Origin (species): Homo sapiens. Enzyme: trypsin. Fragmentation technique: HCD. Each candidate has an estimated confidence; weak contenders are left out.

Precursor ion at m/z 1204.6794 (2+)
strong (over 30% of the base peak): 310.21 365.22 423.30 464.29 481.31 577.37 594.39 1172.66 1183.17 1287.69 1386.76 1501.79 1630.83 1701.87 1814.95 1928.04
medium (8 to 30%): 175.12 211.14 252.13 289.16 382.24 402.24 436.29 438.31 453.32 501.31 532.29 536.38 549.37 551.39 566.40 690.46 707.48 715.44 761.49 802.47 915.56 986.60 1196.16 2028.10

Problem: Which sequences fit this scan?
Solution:
1) [Carbamyl]-KPLVIIAEDVDGEALSTLVLNR - high

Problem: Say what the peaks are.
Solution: 175.12 y1, 289.16 y2, 402.24 y3, 501.31 y4, 715.44 y6, 802.47 y7, 915.56 y8, 986.60 y9, 1172.66 y11, 1287.69 y12, 1386.76 y13, 1501.79 y14, 1630.83 y15, 1701.87 y16, 1814.95 y17, 1928.04 y18, 382.24 b3, 481.31 b4, 594.39 b5, 707.48 b6, 252.13 b2-NH3, 365.22 b3-NH3, 464.29 b4-NH3, 577.37 b5-NH3, 690.46 b6-NH3, 761.49 b7-NH3, 453.32 a4, 566.40 a5, 1196.16 precursor-NH3^2, 211.14 internal PL, 310.21 internal PLV, 423.30 internal PLVI, 536.38 internal PLVII